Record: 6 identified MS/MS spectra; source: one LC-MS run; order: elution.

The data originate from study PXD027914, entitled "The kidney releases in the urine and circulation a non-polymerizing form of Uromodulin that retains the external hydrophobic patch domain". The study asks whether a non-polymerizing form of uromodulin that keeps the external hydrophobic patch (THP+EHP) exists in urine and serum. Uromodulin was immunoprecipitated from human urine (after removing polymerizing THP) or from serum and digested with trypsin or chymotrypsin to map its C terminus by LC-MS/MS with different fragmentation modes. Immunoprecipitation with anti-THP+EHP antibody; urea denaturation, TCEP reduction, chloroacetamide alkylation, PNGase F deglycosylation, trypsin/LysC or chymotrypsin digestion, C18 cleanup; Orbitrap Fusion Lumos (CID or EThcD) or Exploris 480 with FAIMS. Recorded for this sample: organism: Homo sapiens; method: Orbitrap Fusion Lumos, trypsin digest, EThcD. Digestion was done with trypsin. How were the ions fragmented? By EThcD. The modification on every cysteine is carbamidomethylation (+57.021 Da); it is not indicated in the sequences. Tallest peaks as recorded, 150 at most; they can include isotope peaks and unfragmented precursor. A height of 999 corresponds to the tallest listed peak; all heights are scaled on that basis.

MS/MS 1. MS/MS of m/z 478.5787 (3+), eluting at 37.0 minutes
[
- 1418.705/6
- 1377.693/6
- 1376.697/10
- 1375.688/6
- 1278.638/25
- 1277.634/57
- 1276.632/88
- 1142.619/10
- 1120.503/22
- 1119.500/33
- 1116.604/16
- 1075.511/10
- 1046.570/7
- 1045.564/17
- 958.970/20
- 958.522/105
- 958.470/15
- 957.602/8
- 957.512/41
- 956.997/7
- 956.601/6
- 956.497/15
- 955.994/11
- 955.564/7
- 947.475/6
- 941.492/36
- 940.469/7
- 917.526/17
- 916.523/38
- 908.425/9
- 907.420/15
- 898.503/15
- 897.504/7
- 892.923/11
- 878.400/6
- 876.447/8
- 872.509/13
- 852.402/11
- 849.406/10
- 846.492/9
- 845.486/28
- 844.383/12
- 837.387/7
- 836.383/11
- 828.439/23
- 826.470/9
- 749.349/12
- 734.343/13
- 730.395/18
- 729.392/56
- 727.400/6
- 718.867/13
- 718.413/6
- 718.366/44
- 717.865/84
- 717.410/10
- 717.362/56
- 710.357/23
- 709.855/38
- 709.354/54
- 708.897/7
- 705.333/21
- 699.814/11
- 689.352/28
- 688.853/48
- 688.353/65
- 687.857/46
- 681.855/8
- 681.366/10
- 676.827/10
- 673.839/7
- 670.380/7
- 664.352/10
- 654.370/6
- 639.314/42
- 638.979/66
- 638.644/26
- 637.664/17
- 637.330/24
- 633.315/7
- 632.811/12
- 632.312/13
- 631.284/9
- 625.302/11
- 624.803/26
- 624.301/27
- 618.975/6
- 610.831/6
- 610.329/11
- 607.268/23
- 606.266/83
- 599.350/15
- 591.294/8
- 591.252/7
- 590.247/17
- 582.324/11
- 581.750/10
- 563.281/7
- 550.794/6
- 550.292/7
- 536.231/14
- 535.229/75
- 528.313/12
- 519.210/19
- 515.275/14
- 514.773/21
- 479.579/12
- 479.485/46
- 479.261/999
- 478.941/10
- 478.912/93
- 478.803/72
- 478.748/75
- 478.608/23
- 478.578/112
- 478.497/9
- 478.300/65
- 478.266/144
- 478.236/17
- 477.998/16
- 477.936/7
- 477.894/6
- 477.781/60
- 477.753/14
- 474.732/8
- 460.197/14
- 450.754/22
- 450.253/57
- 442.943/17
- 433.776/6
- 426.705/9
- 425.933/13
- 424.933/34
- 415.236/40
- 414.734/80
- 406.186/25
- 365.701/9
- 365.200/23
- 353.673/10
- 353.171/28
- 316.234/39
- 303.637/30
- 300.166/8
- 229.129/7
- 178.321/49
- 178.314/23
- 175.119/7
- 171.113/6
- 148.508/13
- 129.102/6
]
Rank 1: AVKDPAFVAEACR
ID confidence: secure
Calculated mass: 1432.7133 Da
Order taken from the database: D4-P5
Fragment ions: b2 (171.113); y1 (175.119); y5++ (303.637); c3 (316.234); y6++ (353.171); y6++ M+1 (353.673); b7++ (365.200); b7++ M+1 (365.701); y3 (406.186); b8++ (414.734); int. PAFV (415.236); y7++ (426.705); b9++ (450.253); b9++ M+1 (450.754); p+++ (478.578); b10++ (514.773); b10++ M+1 (515.275); z4 (519.210); c5 (528.313); y4 (535.229); y4 M+1 (536.231); b11++ (550.292); b11++ M+1 (550.794); b6 (582.324); z5 (590.247); z5+H (591.252); c6 (599.350); y5 (606.266); y5 M+1 (607.268); z11++ (624.301); z11++ M+1 (624.803); z11++ M+2 (625.302); y11++ (632.312); y11++ M+1 (632.811); y11++ M+2 (633.315); z12++ (673.839); y6 (705.333); p++ (717.362); p++ M+1 (717.865); p++ M+2 (718.366); p++ M+3 (718.867); b7 (729.392); b7 M+1 (730.395); z7 (836.383); z7+H (837.387); c8 (845.486); c8 M+1 (846.492); y7 (852.402); z8 (907.420); z8+H (908.425); c9 (916.523); c9 M+1 (917.526); c10 (1045.564); c10 M+1 (1046.570); c11 (1116.604); z10 (1119.500); z10+H (1120.503); c12 (1276.632); c12 M+1 (1277.634); c12 M+2 (1278.638)

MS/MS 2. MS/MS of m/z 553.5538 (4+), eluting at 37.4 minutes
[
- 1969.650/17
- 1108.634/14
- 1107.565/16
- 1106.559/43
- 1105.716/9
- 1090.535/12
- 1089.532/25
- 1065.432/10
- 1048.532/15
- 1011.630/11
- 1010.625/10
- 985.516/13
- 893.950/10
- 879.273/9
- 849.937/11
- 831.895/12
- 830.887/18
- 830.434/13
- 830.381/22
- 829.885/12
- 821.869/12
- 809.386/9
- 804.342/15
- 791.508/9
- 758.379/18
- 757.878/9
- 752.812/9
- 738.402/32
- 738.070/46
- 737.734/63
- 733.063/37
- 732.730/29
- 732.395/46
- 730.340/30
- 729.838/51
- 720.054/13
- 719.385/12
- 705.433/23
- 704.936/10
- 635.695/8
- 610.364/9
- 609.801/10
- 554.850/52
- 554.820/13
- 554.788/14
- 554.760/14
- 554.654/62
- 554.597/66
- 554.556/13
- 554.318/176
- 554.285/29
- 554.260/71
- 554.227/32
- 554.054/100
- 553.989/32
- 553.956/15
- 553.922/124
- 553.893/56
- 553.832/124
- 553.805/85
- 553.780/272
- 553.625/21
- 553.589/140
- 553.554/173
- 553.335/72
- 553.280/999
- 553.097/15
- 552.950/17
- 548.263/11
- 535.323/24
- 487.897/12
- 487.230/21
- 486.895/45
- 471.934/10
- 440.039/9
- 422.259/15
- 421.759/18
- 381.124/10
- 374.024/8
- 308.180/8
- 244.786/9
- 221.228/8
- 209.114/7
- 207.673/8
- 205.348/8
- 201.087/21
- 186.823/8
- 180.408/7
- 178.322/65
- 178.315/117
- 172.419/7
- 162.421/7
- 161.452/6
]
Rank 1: KPLASAIKPSRLEQAAQDCK
ID confidence: probable
Calculated mass: 2210.1841 Da
Order taken from the database: K1-P2, L3-S5, A6-I7, K8-S10, R11-E13, Q14-D18, C19-K20
Fragment ions: p++++ (553.554); y10++ (609.801); b18+++ (635.695); c13++ (704.936); p+++ (737.734); p+++ M+1 (738.070); p+++ M+2 (738.402); z13++ (757.878); b8-H2O (791.508); z7 (804.342); z15++ (849.937); z18++ (985.516); c10 (1010.625); c10 M+1 (1011.630)

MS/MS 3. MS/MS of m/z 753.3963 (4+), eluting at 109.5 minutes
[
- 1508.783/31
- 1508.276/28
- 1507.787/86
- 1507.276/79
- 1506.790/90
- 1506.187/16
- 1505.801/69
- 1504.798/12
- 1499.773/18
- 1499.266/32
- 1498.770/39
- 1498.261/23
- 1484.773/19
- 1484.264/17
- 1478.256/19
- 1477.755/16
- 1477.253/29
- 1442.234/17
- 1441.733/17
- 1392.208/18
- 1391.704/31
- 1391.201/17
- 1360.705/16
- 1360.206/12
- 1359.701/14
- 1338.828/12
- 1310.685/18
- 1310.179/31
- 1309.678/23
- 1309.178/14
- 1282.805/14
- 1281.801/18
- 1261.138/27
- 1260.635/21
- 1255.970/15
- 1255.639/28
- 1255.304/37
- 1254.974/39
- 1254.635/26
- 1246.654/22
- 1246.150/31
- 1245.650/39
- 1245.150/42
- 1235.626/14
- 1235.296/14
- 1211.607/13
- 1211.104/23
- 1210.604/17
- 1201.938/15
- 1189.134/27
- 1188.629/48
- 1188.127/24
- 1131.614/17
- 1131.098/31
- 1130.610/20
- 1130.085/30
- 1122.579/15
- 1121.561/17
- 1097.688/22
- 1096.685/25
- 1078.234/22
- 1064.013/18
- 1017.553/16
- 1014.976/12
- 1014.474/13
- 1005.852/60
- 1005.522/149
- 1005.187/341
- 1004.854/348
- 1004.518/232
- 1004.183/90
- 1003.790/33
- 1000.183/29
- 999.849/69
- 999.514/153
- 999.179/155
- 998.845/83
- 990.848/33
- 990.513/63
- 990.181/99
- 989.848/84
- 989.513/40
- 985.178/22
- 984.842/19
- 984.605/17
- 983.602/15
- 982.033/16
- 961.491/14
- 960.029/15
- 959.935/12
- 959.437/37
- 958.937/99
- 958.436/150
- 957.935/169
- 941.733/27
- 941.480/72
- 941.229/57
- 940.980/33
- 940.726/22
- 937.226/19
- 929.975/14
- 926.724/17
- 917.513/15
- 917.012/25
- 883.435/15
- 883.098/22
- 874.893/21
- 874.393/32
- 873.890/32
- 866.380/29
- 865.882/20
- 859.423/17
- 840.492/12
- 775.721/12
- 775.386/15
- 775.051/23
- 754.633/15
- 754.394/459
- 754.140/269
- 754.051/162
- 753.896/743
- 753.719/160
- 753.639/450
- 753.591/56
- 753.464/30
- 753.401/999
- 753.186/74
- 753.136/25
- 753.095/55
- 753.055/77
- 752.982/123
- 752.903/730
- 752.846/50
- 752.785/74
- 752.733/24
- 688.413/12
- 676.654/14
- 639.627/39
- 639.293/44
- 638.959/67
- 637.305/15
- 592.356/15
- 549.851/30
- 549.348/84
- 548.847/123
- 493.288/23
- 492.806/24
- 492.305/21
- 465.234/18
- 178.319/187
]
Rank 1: RGYVVLPVVIPAGMEPHEALNDNQTYK
ID confidence: secure
Calculated mass: 3009.5382 Da
Order taken from the database: R1-G2, Y3-V4, P7-V8, P11-A12, M14-H17, E18-L20, Y26-K27
Fragment ions: b9++ (492.305); b9++ M+1 (492.806); c4 (493.288); b10++ (548.847); b10++ M+1 (549.348); b10++ M+2 (549.851); c5 (592.356); z5 (637.305); y17+++ (638.959); y17+++ M+1 (639.293); y17+++ M+2 (639.627); y18+++ (676.654); b6 (688.413); y21+++ (775.051); y21+++ M+1 (775.386); y21+++ M+2 (775.721); z15++ (865.882); z7 (866.380); y15++ (873.890); y15++ M+1 (874.393); y15++ M+2 (874.893); c17++ (917.012); c17++ M+1 (917.513); y17++ (957.935); y17++ M+1 (958.436); y17++ M+2 (958.937); y17++ M+3 (959.437); b9 (983.602); b9 M+1 (984.605); p+++ (1004.183); p+++ M+1 (1004.518); p+++ M+2 (1004.854); p+++ M+3 (1005.187); y18++ (1014.474); y18++ M+1 (1014.976); y19++ (1064.013); b10 (1096.685); b10 M+1 (1097.688); c21++ (1130.610); c22++ (1188.127); c22++ M+1 (1188.629); c22++ M+2 (1189.134); z22++ (1210.604); z22++ M+1 (1211.104); z22++ M+2 (1211.607); c23++ (1245.150); c23++ M+1 (1245.650); c23++ M+2 (1246.150); c23++ M+3 (1246.654); c12 (1281.801); c12 M+1 (1282.805); c24++ (1309.178); c24++ M+1 (1309.678); c24++ M+2 (1310.179); c24++ M+3 (1310.685); c13 (1338.828); c25++ (1359.701); c25++ M+1 (1360.206); c25++ M+2 (1360.705); z25++ (1391.201); z25++ M+1 (1391.704); z25++ M+2 (1392.208)

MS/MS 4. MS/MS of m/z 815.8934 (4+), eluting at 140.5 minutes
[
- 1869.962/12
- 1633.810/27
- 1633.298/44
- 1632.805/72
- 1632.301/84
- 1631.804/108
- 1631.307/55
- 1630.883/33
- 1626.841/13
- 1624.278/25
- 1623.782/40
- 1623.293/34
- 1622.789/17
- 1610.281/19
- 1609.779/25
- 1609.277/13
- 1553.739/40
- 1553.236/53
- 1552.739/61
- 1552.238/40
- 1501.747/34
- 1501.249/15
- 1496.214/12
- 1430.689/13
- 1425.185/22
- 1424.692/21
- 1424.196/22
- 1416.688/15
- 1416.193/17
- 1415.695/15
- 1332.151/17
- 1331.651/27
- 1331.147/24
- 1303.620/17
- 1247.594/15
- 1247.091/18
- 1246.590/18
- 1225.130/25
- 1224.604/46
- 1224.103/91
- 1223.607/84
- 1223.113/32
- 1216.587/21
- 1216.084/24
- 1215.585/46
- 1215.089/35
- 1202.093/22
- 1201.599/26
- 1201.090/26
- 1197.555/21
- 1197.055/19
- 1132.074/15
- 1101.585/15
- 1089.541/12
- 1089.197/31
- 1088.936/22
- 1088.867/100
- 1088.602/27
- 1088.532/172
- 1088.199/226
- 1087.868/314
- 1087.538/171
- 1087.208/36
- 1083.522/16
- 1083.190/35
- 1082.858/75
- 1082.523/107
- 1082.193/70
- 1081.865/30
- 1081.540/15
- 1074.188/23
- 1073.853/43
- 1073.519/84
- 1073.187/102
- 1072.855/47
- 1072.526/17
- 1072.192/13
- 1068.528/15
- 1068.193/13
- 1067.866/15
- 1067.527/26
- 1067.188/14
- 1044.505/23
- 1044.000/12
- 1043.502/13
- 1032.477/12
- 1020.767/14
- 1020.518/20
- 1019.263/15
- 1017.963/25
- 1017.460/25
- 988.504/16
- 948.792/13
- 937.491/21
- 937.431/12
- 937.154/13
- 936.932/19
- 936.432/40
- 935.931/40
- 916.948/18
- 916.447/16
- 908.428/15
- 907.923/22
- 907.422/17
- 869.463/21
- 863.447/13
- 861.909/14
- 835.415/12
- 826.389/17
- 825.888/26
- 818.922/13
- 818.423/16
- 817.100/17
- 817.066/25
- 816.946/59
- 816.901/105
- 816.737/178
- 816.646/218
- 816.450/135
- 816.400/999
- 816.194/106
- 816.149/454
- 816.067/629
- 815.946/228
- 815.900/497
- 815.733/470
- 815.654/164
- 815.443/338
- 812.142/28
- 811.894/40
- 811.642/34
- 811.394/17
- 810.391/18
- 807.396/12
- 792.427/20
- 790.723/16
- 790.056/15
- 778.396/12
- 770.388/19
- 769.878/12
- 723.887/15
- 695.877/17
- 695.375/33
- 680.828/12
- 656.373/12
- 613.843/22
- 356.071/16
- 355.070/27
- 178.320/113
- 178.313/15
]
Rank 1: YPHLANGVEVTEEVFESPANIAFEQAENR
ID confidence: probable
Calculated mass: 3259.5422 Da
Order taken from the database: Y1-H3, L4-G7, E9-T11, E12-V14, F15-E16, S17-P18, A19-E24, Q25-N28
Fragment ions: b14++ (769.878); c7 (770.388); c14++ (778.396); p-NH3++++ (811.642); p-NH3++++ M+1 (811.894); p-NH3++++ M+2 (812.142); b8-NH3 (835.415); y15++ (861.909); c8 (869.463); b16++ (907.923); b16++ M+1 (908.428); c16++ (916.447); c16++ M+1 (916.948); z18++ (1032.477); z21++ (1197.055); z21++ M+1 (1197.555); z11 (1246.590); z11+H (1247.594); c24++ (1331.147); c24++ M+1 (1331.651); c24++ M+2 (1332.151); z26++ (1424.196); z26++ M+1 (1424.692); z26++ M+2 (1425.185); z13 (1430.689); c28++ (1552.238); c28++ M+1 (1552.739); c28++ M+2 (1553.236); c28++ M+3 (1553.739)

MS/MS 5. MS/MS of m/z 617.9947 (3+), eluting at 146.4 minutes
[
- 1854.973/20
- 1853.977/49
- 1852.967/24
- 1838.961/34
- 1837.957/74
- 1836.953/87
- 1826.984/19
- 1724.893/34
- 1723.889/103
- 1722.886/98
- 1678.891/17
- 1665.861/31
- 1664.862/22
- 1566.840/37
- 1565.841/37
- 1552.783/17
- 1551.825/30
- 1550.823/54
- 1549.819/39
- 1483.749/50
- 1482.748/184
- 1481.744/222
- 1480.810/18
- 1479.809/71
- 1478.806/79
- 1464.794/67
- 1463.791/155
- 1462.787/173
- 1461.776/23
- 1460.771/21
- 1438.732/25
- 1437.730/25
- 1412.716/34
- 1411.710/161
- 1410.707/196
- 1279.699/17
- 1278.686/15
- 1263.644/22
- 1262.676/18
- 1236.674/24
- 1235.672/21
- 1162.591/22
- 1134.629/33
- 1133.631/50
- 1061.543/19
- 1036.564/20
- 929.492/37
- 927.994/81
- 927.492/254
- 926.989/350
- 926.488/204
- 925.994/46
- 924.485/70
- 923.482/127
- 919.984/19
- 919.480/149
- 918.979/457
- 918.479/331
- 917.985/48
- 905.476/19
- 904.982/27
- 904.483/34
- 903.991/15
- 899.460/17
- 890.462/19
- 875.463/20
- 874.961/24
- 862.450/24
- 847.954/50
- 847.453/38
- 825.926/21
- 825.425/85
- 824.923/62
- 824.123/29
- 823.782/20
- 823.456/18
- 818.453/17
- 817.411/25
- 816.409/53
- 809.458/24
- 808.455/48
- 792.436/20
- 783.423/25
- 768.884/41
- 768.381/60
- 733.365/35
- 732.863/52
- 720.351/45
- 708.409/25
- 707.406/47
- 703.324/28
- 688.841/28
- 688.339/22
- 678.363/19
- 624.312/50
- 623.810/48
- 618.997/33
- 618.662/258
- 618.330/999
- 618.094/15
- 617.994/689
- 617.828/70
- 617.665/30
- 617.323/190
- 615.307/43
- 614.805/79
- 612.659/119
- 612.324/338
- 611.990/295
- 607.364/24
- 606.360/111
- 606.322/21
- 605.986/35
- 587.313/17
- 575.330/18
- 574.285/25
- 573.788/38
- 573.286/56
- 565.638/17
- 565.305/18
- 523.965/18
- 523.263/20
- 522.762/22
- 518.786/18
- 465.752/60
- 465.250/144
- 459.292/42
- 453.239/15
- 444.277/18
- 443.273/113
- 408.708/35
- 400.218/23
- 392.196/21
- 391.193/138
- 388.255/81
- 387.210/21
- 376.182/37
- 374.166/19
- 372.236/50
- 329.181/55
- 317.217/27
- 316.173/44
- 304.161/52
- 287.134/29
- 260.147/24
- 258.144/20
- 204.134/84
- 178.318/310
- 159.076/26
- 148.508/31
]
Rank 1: SAQSSIELLDTTFAALGK
ID confidence: secure
Calculated mass: 1850.9626 Da
Order taken from the database: S5-I6
Fragment ions: b2 (159.076); y2 (204.134); b3 (287.134); c3 (304.161); y3 (317.217); z4 (372.236); b4 (374.166); y4 (388.255); c4 (391.193); c4 M+1 (392.196); z5 (443.273); z5 M+1 (444.277); y9-H2O++ (453.239); y5 (459.292); y10++ (518.786); y16+++ (565.305); y16+++ M+1 (565.638); y11++ (575.330); y6 (606.360); y6 M+1 (607.364); p-H2O+++ (611.990); p-H2O+++ M+1 (612.324); p-H2O+++ M+2 (612.659); p+++ (617.994); p+++ M+1 (618.330); p+++ M+2 (618.662); p+++ M+3 (618.997); b7 (703.324); y7 (707.406); y7 M+1 (708.409); c7 (720.351); y15++ (783.423); z8 (792.436); y8 (808.455); y8 M+1 (809.458); b8 (816.409); b8 M+1 (817.411); y16++ (847.453); y16++ M+1 (847.954); z17++ (874.961); z17++ M+1 (875.463); y9 (923.482); y9 M+1 (924.485); p++ (926.488); p++ M+1 (926.989); p++ M+2 (927.492); p++ M+3 (927.994); b9 (929.492); y10 (1036.564); c10 (1061.543); z11 (1133.631); z11 M+1 (1134.629); c11 (1162.591); z12 (1262.676); c12 (1263.644); y12 (1278.686); y12 M+1 (1279.699); c13 (1410.707); c13 M+1 (1411.710); c13 M+2 (1412.716); y14-NH3 (1461.776); z14 (1462.787); z14+H (1463.791); z14+H M+1 (1464.794); y14 (1478.806); y14 M+1 (1479.809); y14 M+2 (1480.810); c14 (1481.744); c14 M+1 (1482.748); c14 M+2 (1483.749); z15 (1549.819); z15+H (1550.823); z15+H M+1 (1551.825); c15 (1552.783); y15 (1565.841); y15 M+1 (1566.840); c16-H (1664.862); c16 (1665.861); z16+H (1678.891); c17 (1722.886); c17 M+1 (1723.889); c17 M+2 (1724.893)

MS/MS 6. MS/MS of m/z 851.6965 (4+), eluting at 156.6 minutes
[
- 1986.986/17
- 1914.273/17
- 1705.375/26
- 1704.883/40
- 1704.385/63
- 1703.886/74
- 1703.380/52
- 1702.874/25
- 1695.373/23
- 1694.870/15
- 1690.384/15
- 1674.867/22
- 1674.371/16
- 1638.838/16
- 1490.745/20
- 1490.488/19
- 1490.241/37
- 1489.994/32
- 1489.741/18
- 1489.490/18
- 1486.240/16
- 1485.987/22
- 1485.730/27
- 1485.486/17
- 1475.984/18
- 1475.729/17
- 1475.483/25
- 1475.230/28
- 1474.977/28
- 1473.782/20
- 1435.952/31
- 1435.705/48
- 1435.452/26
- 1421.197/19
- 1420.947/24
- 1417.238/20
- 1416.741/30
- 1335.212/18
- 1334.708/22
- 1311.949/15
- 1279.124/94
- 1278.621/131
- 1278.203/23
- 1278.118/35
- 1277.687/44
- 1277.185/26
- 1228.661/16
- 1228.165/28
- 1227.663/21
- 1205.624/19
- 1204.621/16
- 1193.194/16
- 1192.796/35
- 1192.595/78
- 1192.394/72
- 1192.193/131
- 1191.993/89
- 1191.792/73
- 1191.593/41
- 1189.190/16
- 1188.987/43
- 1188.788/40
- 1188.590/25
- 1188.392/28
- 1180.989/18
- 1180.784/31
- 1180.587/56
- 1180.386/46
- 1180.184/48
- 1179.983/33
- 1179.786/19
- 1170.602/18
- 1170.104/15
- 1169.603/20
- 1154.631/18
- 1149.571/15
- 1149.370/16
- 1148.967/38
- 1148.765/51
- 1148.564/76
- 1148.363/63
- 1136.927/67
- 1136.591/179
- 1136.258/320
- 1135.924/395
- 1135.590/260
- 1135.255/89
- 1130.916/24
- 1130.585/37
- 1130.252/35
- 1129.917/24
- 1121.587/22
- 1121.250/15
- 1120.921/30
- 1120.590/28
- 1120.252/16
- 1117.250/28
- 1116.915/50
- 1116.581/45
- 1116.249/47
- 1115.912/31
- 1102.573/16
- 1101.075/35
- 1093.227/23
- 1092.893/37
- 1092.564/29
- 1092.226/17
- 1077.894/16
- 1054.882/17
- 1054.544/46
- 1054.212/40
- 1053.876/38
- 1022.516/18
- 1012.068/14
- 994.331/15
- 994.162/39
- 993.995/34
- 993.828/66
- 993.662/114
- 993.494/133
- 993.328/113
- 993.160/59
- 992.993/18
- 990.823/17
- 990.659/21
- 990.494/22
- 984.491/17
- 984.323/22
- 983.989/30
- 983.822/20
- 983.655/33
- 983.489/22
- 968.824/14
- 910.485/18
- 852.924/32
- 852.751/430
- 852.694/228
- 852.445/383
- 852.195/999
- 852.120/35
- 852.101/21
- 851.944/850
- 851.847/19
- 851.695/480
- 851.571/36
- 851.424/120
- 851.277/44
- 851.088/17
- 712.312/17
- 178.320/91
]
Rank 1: LDAICHVAVAHVPADLVDEIVGLKDYLNSEK
ID confidence: probable
Calculated mass: 3402.7493 Da
Order taken from the database: L1-D2, A3-A10, V12-K24, Y26-E30
Fragment ions: p++++ (851.695); p++++ M+1 (851.944); p++++ M+2 (852.195); p++++ M+3 (852.445); z29+++ (1053.876); z29+++ M+1 (1054.212); z29+++ M+2 (1054.544); z29+++ M+3 (1054.882); c30+++ (1092.226); c30+++ M+1 (1092.564); c30+++ M+2 (1092.893); c30+++ M+3 (1093.227); z20++ (1101.075); p+++ (1135.255); p+++ M+1 (1135.590); p+++ M+2 (1135.924); p+++ M+3 (1136.258); z21++ (1169.603); z21++ M+1 (1170.104); z21++ M+2 (1170.602); c11 (1204.621); c11 M+1 (1205.624); c24++ (1277.185); c24++ M+1 (1277.687); c25++ (1334.708); c25++ M+1 (1335.212)